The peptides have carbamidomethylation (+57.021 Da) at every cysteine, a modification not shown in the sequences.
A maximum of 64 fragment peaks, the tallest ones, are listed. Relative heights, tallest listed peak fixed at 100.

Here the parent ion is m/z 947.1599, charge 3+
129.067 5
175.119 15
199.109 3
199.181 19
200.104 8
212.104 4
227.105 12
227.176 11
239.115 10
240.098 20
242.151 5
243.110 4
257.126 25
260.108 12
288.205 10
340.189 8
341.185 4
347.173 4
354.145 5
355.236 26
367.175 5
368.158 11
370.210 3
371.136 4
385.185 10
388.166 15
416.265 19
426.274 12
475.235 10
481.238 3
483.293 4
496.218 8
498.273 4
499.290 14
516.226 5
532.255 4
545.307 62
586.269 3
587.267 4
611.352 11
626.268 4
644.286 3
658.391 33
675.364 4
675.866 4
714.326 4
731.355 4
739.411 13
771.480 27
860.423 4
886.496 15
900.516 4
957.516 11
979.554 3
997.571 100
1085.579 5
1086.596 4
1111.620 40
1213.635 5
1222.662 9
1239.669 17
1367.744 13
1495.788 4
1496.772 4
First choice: LIQAGQQFAQQMQQQNPELIEQLR, 0.99
Modified residues: none
Formula: C122H199N37O39S
Share of listed intensity explained: 83%
Bond coverage: 21 of 23
Protein: Small glutamine-rich tetratricopeptide repeat-containing protein alpha (SGTA, O43765)
Residues: 273-296
Neutral mass: 2838.458 Da
Peak assignments:
129.067 5 AG internal
175.119 15 y1+
199.109 3 PE-CO internal
199.181 19 a2+
200.104 8 QA internal
212.104 4 NP internal
227.105 12 PE internal
227.176 11 b2+
239.115 10 n/a
240.098 20 n/a
242.151 5 IQ internal
243.110 4 QN internal
257.126 25 QQ internal
260.108 12 QM internal
288.205 10 y2+
340.189 8 PEL internal
341.185 4 n/a
347.173 4 QFA internal
354.145 5 n/a
355.236 26 b3+
367.175 5 n/a
368.158 11 n/a
370.210 3 IQAG internal
371.136 4 n/a
385.185 10 QQQ internal
388.166 15 QQM internal
416.265 19 y3+
426.274 12 b4+
475.235 10 QQFA internal
481.238 3 n/a
483.293 4 b5+
496.218 8 n/a
498.273 4 n/a
499.290 14 y8++
516.226 5 QQMQ internal
532.255 4 n/a
545.307 62 y4+
586.269 3 n/a
587.267 4 n/a
611.352 11 b6+
626.268 4 n/a
644.286 3 n/a
658.391 33 y5+
675.364 4 y11-H2O++
675.866 4 y11-NH3++
714.326 4 n/a
731.355 4 n/a
739.411 13 b7+
771.480 27 y6+
860.423 4 n/a
886.496 15 n/a
900.516 4 y7+
957.516 11 b9+
979.554 3 y8-H2O+
997.571 100 y8+
1085.579 5 b10+
1086.596 4 n/a
1111.620 40 y9+
1213.635 5 b11+
1222.662 9 y10-NH3+
1239.669 17 y10+
1367.744 13 y11+
1495.788 4 y12+
1496.772 4 n/a

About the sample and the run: Sample origin: Homo sapiens. How were the ions fragmented? By HCD.